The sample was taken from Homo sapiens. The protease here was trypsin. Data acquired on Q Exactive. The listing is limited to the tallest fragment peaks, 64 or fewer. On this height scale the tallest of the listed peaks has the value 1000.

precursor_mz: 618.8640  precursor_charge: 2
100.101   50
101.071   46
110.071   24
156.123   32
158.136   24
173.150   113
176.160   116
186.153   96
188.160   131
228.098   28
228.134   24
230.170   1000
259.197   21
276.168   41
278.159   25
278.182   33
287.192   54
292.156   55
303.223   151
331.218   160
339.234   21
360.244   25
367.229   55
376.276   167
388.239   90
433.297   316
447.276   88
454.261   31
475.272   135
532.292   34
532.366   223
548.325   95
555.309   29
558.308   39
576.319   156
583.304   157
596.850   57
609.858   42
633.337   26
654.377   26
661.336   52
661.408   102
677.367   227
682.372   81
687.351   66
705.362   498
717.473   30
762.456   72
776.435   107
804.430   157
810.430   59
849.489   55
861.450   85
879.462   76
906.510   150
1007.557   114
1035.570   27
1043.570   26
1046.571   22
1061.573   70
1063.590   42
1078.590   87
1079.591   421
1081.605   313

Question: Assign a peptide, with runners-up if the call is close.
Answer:
* [TMT6plex]-TGSTEVGK[TMT6plex] (prob. 99%)

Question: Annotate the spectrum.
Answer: y1 at 376.276, y2 at 433.297, y3 at 532.366, y4 at 661.408, y5 at 762.456, y6 at 849.489, y7 at 906.510, b1 at 331.218, b2 at 388.239, b3 at 475.272, b4 at 576.319, b5 at 705.362, b6 at 804.430, b7 at 861.450, b4-H2O at 558.308, b5-H2O at 687.351, a1 at 303.223, a2 at 360.244, a3 at 447.276, a4 at 548.325, a5 at 677.367, a6 at 776.435, p-H2O++ at 609.858, tag ion at 230.170

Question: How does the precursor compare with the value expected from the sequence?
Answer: The expected m/z is 618.8636, making the error +0.6 ppm.

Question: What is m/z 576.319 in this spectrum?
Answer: The ion observed at m/z 576.319 is b4. It represents the first 4 residues (TGST), charge 1+.